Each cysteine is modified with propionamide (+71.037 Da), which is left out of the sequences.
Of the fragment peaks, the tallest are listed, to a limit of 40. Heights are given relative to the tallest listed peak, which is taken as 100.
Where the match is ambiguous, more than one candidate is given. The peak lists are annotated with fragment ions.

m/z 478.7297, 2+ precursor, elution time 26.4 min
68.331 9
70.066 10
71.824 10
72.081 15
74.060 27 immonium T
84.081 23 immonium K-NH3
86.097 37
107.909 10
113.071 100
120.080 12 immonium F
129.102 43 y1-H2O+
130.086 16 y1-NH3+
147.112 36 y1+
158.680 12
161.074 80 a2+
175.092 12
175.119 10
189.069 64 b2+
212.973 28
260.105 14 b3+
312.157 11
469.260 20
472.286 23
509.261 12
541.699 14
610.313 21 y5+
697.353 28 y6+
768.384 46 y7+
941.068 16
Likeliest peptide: GMASTSFQK (confident, 99%)
Modifications: none
Calculated monoisotopic mass: 955.4433 Da
Mass error: +1.6 ppm
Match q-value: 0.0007
Species: Bos taurus
Observed mass: 955.445 Da
Order not shown by the fragments: G1-M2, T5-Q8

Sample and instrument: The sample was obtained from Bos taurus. The study asks why Holstein dairy cows with high milk urea concentrations have lower renal clearance of urea, uric acid and creatinine. It compares renal clearance and the kidney cortex and medulla proteome of 9 high-milk-urea cows with 9 low-milk-urea cows kept on the same diet. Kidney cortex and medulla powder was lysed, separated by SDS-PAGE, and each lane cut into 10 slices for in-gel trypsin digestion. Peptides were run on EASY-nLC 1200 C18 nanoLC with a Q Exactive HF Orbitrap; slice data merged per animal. Sample details: strain: German Holstein; material: kidney cortex and medulla; medium: total mixed ration, 15% crude protein. Protein cleavage by trypsin. For these measurements the instrument was Q Exactive HF.